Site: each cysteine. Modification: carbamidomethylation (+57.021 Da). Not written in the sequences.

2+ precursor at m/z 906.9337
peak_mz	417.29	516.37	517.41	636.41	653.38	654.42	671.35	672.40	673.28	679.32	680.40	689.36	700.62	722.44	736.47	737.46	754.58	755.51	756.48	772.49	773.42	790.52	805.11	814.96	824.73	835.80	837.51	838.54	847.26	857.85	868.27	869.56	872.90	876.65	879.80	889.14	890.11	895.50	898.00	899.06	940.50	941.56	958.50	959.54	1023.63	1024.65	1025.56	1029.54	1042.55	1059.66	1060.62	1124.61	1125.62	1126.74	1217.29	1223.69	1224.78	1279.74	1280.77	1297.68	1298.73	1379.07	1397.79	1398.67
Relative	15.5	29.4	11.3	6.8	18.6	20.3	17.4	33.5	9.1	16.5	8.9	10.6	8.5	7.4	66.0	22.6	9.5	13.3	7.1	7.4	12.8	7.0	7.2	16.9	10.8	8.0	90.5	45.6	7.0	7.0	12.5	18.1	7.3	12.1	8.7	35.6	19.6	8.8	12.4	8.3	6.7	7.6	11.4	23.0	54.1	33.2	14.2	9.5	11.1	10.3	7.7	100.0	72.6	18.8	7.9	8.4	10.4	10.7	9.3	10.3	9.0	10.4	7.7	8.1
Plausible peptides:
1) ANTESSVTWTGYVQNR - almost certain
Modifications: none
Neutral mass: 1811.853 Da
Termini: one end was not made by the enzyme
Order not shown by the fragments: A1-E4, Q14-R16
Explained peaks:
m/z 417.29: y3
m/z 516.37: y4
m/z 679.32: y5
m/z 736.47: y6
m/z 837.51: y7
m/z 1023.63: y8
m/z 1124.61: y9
m/z 1223.69: y10
m/z 1397.79: y12
m/z 689.36: b7
m/z 790.52: b8
m/z 1297.68: b12
m/z 671.35: b7-H2O
m/z 672.40: b7-NH3
m/z 772.49: b8-H2O
m/z 773.42: b8-NH3
m/z 958.50: b9-H2O
m/z 959.54: b9-NH3
m/z 898.00: precursor-H2O++
m/z 517.41: y4 M+1
m/z 673.28: b7-NH3 M+1
m/z 680.40: y5 M+1
m/z 737.46: y6 M+1
m/z 838.54: y7 M+1
m/z 1024.65: y8 M+1
m/z 1125.62: y9 M+1
m/z 1298.73: b12 M+1
m/z 1398.67: y12 M+1

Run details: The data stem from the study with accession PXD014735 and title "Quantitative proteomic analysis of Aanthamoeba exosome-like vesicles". The sample originates from Acanthamoeba castellanii. Sample conditions: strain: ATCC 30010; material: extracellular vesicles from culture supernatant; medium: PYG medium (proteose peptone yeast extract glucose); extract: exosome-like vesicle protein, trypsin digest, desalted. Protein cleavage by trypsin. Acquisition: CID on LTQ Orbitrap. Fragments were measured at unit resolution, so match them within 0.5 m/z.